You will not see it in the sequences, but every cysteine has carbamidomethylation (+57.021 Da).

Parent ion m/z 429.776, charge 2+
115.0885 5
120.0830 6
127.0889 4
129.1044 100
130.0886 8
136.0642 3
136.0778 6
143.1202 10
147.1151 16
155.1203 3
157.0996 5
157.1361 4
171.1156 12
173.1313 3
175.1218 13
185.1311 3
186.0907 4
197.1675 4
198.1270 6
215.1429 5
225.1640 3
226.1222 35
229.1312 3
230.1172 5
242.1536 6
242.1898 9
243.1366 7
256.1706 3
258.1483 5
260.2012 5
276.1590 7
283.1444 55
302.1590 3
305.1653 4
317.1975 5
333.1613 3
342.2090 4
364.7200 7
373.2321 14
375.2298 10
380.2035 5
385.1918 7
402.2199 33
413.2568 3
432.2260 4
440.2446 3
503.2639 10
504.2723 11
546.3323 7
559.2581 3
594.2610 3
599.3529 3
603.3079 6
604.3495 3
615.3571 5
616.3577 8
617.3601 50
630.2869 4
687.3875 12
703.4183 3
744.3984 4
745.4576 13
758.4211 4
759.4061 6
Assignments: y1-H2O 129.1044, y5 617.3601, y1 147.1151, y6++ 373.2321, y6 745.4576, y4 504.2723, y3 375.2298, b2 242.1898, y1-NH3 130.0886, y6-NH3++ 364.7200, y2 276.1590, y2-H2O 258.1483, internal-IEV 342.2090, b2-NH3 225.1640, y5-H2O 599.3529
Ranking:
* LKIEVEK (0.90)
Calculated mass: 857.5222 Da
Explained intensity: 41%
Cleavages seen: 6 of 6
Neutral mass: 857.537 Da

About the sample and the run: Sample conditions: material: bacterial cells; medium: meat simulation medium; time: exponential growth phase. Protease for the digest: trypsin. Fragment spectra were generated by HCD and measured on Q Exactive HF-X.